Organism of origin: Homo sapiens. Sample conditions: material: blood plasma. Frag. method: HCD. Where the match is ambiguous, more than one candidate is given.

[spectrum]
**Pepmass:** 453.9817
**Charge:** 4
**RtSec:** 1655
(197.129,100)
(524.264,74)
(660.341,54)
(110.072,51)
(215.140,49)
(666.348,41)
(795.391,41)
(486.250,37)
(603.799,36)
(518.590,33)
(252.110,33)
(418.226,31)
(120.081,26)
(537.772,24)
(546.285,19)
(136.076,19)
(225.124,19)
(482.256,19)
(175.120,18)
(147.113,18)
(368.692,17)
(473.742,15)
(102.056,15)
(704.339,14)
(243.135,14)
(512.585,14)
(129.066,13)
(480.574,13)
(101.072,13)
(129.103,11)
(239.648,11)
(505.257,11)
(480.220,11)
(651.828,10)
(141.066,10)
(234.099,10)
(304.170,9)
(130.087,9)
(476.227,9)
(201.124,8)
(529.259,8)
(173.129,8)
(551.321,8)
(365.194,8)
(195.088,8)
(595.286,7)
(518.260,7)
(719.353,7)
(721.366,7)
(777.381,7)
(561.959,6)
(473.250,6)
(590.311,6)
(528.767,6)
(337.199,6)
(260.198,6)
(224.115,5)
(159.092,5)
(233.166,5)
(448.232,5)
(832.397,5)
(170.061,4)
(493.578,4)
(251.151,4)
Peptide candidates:
1) ELGGHLDQQVEEFRR (prob. 0.99)
PTMs: none
Formula: C77H121N25O26
Share of listed intensity explained: 61%
Source protein: Apolipoprotein A-IV (APOA4, P06727)
Residues: 291-305
Protein's organism: Homo sapiens
Precursor neutral mass: 1811.898 Da
Residues the ladder does not order: L6-D7, F13-R14
Fragment annotation: 175.120 [y1+ +R], 239.648 [y3++ +FR], 304.170 [y4++ +E], 368.692 [y5++ +E], 418.226 [y6++ +V], 482.256 [y7++ +Q], 546.285 [y8++ +Q], 660.341 [y10++ +LD], 486.250 [y11+++ +H], 505.257 [y12+++ +G], 524.264 [y13+++ +G], 561.959 [y14+++ +L], 243.135 [b2+ +EL], 603.799 [b11++], 590.311 [y4-NH3+], 719.353 [y5-NH3+], 473.250 [y7-H2O++], 473.742 [y7-NH3++], 537.772 [y8-NH3++], 651.828 [y10-NH3++], 777.381 [y13-NH3++], 225.124 [b2-H2O+], 476.227 [b5-H2O+], 704.339 [b7-H2O+], 832.397 [b8-H2O+], 102.056 [a1+], 215.140 [a2+], 195.088 [int(GH)], 251.151 [int(HL)], 252.110 [int(GGH)], 365.194 [int(LGGH)], 101.072 [immonium Q], 110.072 [immonium H], 120.081 [immonium F]